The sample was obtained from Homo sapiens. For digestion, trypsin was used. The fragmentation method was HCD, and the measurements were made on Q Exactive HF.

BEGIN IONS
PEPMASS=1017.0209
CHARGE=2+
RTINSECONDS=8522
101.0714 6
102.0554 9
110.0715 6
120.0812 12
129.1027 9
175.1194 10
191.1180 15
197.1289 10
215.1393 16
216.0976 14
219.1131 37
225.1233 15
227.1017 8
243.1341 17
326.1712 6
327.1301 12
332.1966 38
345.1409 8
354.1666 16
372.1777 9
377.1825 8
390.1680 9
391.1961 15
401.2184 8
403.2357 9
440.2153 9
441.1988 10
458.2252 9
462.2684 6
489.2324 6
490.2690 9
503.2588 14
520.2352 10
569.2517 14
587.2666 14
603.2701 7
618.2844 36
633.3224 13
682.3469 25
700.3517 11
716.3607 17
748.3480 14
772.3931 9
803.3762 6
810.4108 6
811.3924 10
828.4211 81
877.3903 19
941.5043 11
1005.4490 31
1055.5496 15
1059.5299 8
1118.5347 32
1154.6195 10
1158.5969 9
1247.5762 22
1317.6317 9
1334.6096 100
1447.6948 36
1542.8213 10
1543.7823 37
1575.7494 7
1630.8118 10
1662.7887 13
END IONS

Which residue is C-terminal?
Glutamine, written Q.

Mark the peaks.
503.2588 y5; 618.2844 y6; 828.4211 y8; 941.5043 y9; 1055.5496 y10; 1154.6195 y11; 1543.7823 y14; 772.3931 y14^2; 1630.8118 y15; 219.1131 b2; 332.1966 b3; 403.2357 b4; 490.2690 b5; 716.3607 b7; 811.3924 y8-NH3; 191.1180 a2; 462.2684 a5; 326.1712 int(PIN(+0.98)); 377.1825 int(YVN); 390.1680 int(PEY); 489.2324 int(PEYV); 101.0714 immonium Q; 102.0554 immonium E; 120.0812 immonium F

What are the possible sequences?
- AFLASPEYVNLPIN(+0.98)GNGKQ (0.85)
- AFLASPEYVNLPINGN(+0.98)GKQ (0.05)

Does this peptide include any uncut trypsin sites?
Missed after K18; count 1.

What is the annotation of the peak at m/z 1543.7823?
m/z 1543.7823 is identified as y14, representing the last 14 residues (PEYVNLPINGNGKQ), charge 1+.

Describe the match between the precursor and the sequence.
Calc. m/z 1017.0206, error +0.3 ppm.

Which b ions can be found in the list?
b2, b3, b4, b5 and b7.